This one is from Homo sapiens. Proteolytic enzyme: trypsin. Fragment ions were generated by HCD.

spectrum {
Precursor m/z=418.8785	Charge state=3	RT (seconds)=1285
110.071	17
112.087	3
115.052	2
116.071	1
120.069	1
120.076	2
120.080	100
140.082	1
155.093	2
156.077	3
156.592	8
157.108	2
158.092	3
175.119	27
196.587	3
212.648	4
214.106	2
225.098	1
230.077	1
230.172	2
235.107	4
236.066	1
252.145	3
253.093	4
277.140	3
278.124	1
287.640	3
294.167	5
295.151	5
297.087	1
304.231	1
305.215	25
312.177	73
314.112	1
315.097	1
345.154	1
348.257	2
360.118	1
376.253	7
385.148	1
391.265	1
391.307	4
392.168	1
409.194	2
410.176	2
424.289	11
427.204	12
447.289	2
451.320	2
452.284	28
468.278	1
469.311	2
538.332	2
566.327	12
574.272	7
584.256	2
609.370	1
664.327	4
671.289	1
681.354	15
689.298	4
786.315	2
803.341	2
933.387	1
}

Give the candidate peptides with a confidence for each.
(+304.21)-FNDFDHR
ID confidence: 0.99

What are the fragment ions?
175.119 is y(1), 312.177 is y(2), 156.592 is y(2)^2+, 427.204 is y(3), 214.106 is y(3)^2+, 574.272 is y(4), 287.640 is y(4)^2+, 689.298 is y(5), 345.154 is y(5)^2+, 803.341 is y(6), 452.284 is b(1), 566.327 is b(2), 681.354 is b(3), 157.108 is y(1)-H2O, 158.092 is y(1)-NH3, 294.167 is y(2)-H2O, 295.151 is y(2)-NH3, 409.194 is y(3)-H2O, 410.176 is y(3)-NH3, 671.289 is y(5)-H2O, 786.315 is y(6)-NH3, 664.327 is b(3)-NH3, 424.289 is a(1), 538.332 is a(2), 225.098 is internal-DH-CO, 230.077 is internal-ND, 253.093 is internal-DH, 110.071 is H immonium, 112.087 is R-NH3 immonium, 120.080 is F immonium, 305.215 is whole tag